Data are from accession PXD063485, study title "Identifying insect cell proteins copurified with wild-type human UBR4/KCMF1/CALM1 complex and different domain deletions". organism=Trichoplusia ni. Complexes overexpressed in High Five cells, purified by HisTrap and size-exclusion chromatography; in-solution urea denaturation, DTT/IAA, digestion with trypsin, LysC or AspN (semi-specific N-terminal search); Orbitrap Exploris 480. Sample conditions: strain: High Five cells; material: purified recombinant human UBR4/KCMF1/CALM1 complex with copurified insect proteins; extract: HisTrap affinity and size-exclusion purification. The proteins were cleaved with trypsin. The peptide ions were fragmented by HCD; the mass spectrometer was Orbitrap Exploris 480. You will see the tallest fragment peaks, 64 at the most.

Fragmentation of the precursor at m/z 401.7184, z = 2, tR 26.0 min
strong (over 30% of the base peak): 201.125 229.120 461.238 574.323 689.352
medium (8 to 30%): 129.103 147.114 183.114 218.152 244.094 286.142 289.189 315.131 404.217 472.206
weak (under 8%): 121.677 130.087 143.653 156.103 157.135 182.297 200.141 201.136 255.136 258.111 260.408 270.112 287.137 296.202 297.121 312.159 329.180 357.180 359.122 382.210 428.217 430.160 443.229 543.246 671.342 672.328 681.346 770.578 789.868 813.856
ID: IDIGDAAK
Confidence: 99%
Alternative assignments: nothing close
Modifications: none; Molecular formula: C34H59N9O13; Calculated mass: 801.4232 Da; Precursor mass error: -1.2 ppm; Intensity explained: 83%; Cleavages seen: 7 of 7; Species: Trichoplusia ni; Measured neutral mass: 801.422 Da
Peak identities: 129.103 y1-H2O, 130.087 y1-NH3, 147.114 y1, 200.141 y2-H2O, 201.125 a2, 218.152 y2, 229.120 b2, 244.094 int. GDA, 258.111 int. DAA, 286.142 int. DIG, 289.189 y3, 315.131 int. GDAA, 357.180 int. IGDA, 404.217 y4, 443.229 y5-H2O, 461.238 y5, 574.323 y6, 671.342 y7-H2O, 672.328 y7-NH3, 689.352 y7